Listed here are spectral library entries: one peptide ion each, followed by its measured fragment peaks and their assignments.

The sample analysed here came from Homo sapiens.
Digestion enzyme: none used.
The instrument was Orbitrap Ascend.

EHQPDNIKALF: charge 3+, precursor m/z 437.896
120.0809,881 "immonium F"
129.1024,198
132.1021,91
133.0863,33
155.1182,45
157.1338,46
159.1131,452
166.0865,400 "y1"
182.1289,38
184.0736,255
197.1653,41
200.1396,63 "internal KA"
213.0877,33 "internal PD"
215.0979,50
219.1343,51
221.1037,72
228.1347,31 "internal NI"
249.0985,229 "b2-H2O"
263.6062,48
266.1252,34 "internal HQ"
267.1089,268 "b2"
272.1202,48
279.1708,29 "y2"
295.2128,31
313.2241,61 "internal IKA"
341.2187,35
349.1620,35
377.1575,342 "b3-H2O"
385.2449,39
393.7457,33
395.1673,349 "b3"
420.1732,38
423.7545,34
427.2669,45 "internal NIKA"
474.2109,45 "b4-H2O"
478.3027,308 "y4"
490.7335,40
517.2581,60 "b9 2+"
541.3480,43
557.3201,51
575.3346,30
585.3100,31
589.2382,30 "b5-H2O"
591.3894,30 "y5"
607.2490,37 "b5"
621.3374,91
639.3456,45 "internal PDNIKA"
644.3525,57
656.3448,46
688.4154,999
703.2791,37 "b6-H2O"
705.4300,44 "y6"
715.4273,85
721.2903,152 "b6"
742.3072,48
743.4213,112
799.3444,45
816.3643,129 "b7-H2O"
817.3544,73 "b7-NH3"
834.3778,178 "b7"
851.4022,59
875.4852,92
997.4867,122
1015.4948,125 "b9-H2O"
Match probability: 99%

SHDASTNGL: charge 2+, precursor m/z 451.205
110.0714,276 "immonium H"
120.9845,162
120.9925,220
120.9994,167
121.0071,249
121.0143,304
121.0216,385
121.0387,973
121.0455,375
121.0533,319
121.0605,282
121.0677,251
121.0753,149
121.0969,132
127.0504,146
129.1023,420
132.1020,453 "y1"
143.1183,464
172.0716,189
181.0605,130
189.1236,614 "y2"
195.1131,167
195.8886,99
198.1233,102
209.0031,126
217.1184,447
225.0987,218 "b2"
227.0128,182
235.1203,179
237.1346,220
239.1539,254
240.1348,808
254.1619,914
268.1296,999
280.6522,149
284.0191,124
286.1385,156 "y3-NH3"
311.1721,187
314.1718,259
340.1237,178 "b3"
382.2193,446
385.1935,306
411.1631,257 "b4"
415.1001,145
420.1978,161
429.8164,163
456.2233,197
Match probability: 99%